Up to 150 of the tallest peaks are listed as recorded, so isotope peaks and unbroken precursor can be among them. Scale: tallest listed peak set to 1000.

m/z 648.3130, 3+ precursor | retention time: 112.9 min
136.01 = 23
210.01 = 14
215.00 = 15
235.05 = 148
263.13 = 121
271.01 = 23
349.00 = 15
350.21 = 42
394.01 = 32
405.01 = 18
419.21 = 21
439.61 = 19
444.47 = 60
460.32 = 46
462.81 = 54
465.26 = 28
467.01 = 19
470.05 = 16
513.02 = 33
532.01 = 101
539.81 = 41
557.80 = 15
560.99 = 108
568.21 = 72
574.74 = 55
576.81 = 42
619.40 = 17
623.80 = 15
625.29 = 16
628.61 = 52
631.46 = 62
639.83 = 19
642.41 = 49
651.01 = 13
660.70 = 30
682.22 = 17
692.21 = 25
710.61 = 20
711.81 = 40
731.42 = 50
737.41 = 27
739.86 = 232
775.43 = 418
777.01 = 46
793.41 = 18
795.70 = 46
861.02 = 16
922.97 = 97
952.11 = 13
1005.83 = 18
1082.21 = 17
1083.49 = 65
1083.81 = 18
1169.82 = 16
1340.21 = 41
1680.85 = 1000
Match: VYMAC[Carbamidomethyl]GISGSFQHMGGIK
Probability: 0.90
Molecular formula: C84H131N23O24S3; Calculated mass: 1941.8899 Da; Error: +14.0 ppm; Matched intensity: 60%; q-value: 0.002; Precursor neutral mass: 1941.917 Da; Order taken from the database: V1-Y2, C5-G6, S8-K18
Ion assignments: Y immonium (136.01) | a2 (235.05) | b2 (263.13) | b3 (394.01) | b4 (465.26) | y16+++ (560.99) | y11++ (574.74) | y12++ (631.46) | y14++ (739.86) | y15++ (775.43) | y16 (1680.85)

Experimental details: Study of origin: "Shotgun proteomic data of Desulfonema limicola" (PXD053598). The origin of the sample is Desulfonema limicola str. Jadebusen. Cell pellets lysed in urea/thiourea buffer, reduced, alkylated, trypsin in-solution digest; 1 µg peptides on nanoRSLC trap plus 25 cm C18 column, 240-min gradient, captive spray ESI positive, amaZon speed ETD ion trap, top-20 MS/MS. Protein digestion was performed with trypsin. Measured on Bruker Daltonics amaZon series. MS2 resolution: low (0.5 m/z tolerance).